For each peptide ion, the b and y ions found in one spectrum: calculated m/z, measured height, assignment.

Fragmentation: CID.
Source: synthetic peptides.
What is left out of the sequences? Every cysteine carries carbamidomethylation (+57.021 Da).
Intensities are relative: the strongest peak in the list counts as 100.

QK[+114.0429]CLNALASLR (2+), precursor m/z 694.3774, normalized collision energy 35
* 288.2030 -> 18.0 "y2"
* 371.2037 -> 8.0 "b2"
* 372.7218 -> 1.0 "y7^2+"
* 375.2350 -> 80.0 "y3"
* 415.2029 -> 1.0 "b6^2+"
* 429.2638 -> 2.0 "y8^2+"
* 446.2722 -> 100.0 "y4"
* 509.2791 -> 2.0 "y9^2+"
* 531.2344 -> 6.0 "b3"
* 550.7795 -> 3.0 "b9^2+"
* 559.3562 -> 65.0 "y5"
* 607.3215 -> 4.0 "b10^2+"
* 630.3933 -> 67.0 "y6"
* 644.3185 -> 10.0 "b4"
* 744.4363 -> 57.0 "y7"
* 758.3614 -> 3.0 "b5"
* 829.3985 -> 4.0 "b6"
* 857.5203 -> 29.0 "y8"
* 942.4825 -> 6.0 "b7"
* 1013.5197 -> 7.0 "b8"
* 1017.5510 -> 73.0 "y9"
* 1100.5518 -> 1.0 "b9"
* 1213.6357 -> 5.0 "b10"
* 1259.6888 -> 1.0 "y10"

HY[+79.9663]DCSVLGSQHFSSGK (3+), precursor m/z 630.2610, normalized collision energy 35
* 204.1343 -> 4.0 "y2"
* 248.5650 -> 6.0 "b3^2+"
* 263.1370 -> 4.0 "y5^2+"
* 291.1663 -> 11.0 "y3"
* 328.5804 -> 5.0 "b4^2+"
* 331.6665 -> 26.0 "y6^2+"
* 372.0964 -> 13.0 "b5^2+"
* 378.1983 -> 28.0 "y4"
* 381.0959 -> 17.0 "b2"
* 395.6957 -> 5.0 "y7^2+"
* 421.6306 -> 12.0 "b6^2+"
* 439.2118 -> 54.0 "y8^2+"
* 467.7225 -> 40.0 "y9^2+"
* 478.1726 -> 35.0 "b7^2+"
* 496.1228 -> 32.0 "b3"
* 506.6833 -> 24.0 "b8^2+"
* 524.2645 -> 90.0 "y10^2+"
* 525.2667 -> 50.0 "y5"
* 550.1993 -> 38.0 "b9^2+"
* 573.7988 -> 33.0 "y11^2+"
* 614.2286 -> 36.0 "b10^2+"
* 617.3148 -> 17.0 "y12^2+"
* 656.1534 -> 27.0 "b4"
* 662.3256 -> 58.0 "y6"
* 682.7581 -> 37.0 "b11^2+"
* 697.3301 -> 30.0 "y13^2+"
* 743.1855 -> 65.0 "b5"
* 754.8436 -> 10.0 "y14^2+"
* 756.2923 -> 43.0 "b12^2+"
* 790.3842 -> 45.0 "y7"
* 799.8083 -> 6.0 "b13^2+"
* 842.2539 -> 95.0 "b6"
* 843.3243 -> 50.0 "b14^2+"
* 871.8351 -> 17.0 "b15^2+"
* 876.3584 -> 57.0 "y15^2+"
* 877.4163 -> 35.0 "y8"
* 934.4377 -> 100.0 "y9"
* 955.3380 -> 33.0 "b7"
* 1012.3594 -> 10.0 "b8"
* 1047.5217 -> 46.0 "y10"
* 1099.3915 -> 5.0 "b9"
* 1146.5902 -> 5.0 "y11"
* 1227.4501 -> 11.0 "b10"

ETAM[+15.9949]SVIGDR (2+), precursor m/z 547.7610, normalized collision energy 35
* 175.1190 -> 15.0 "y1"
* 231.0975 -> 1.0 "b2"
* 290.1459 -> 6.0 "y2"
* 347.1674 -> 100.0 "y3"
* 397.1973 -> 9.0 "y7^2+"
* 432.7158 -> 13.0 "y8^2+"
* 449.1701 -> 5.0 "b4"
* 460.2514 -> 97.0 "y4"
* 483.2397 -> 5.0 "y9^2+"
* 536.2021 -> 7.0 "b5"
* 559.3198 -> 13.0 "y5"
* 635.2705 -> 7.0 "b6"
* 646.3519 -> 41.0 "y6"
* 748.3546 -> 7.0 "b7"
* 793.3873 -> 5.0 "y7"
* 805.3760 -> 1.0 "b8"
* 864.4244 -> 8.0 "y8"
* 920.4030 -> 11.0 "b9"

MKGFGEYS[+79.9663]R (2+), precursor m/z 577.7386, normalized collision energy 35
* 175.1190 -> 8.0 "y1"
* 232.6199 -> 1.0 "b4^2+"
* 260.1427 -> 67.0 "b2"
* 261.1307 -> 9.0 "b5^2+"
* 317.1642 -> 17.0 "b3"
* 342.1173 -> 4.0 "y2"
* 346.1260 -> 3.0 "y5^2+"
* 407.1836 -> 24.0 "b7^2+"
* 419.6602 -> 4.0 "y6^2+"
* 448.1709 -> 8.0 "y7^2+"
* 464.2326 -> 27.0 "b4"
* 505.1806 -> 23.0 "y3"
* 512.2184 -> 13.0 "y8^2+"
* 521.2541 -> 16.0 "b5"
* 634.2232 -> 4.0 "y4"
* 650.2966 -> 26.0 "b6"
* 691.2447 -> 28.0 "y5"
* 813.3600 -> 7.0 "b7"
* 838.3131 -> 7.0 "y6"
* 895.3346 -> 100.0 "y7"
* 980.3583 -> 8.0 "b8"
* 1023.4296 -> 2.0 "y8"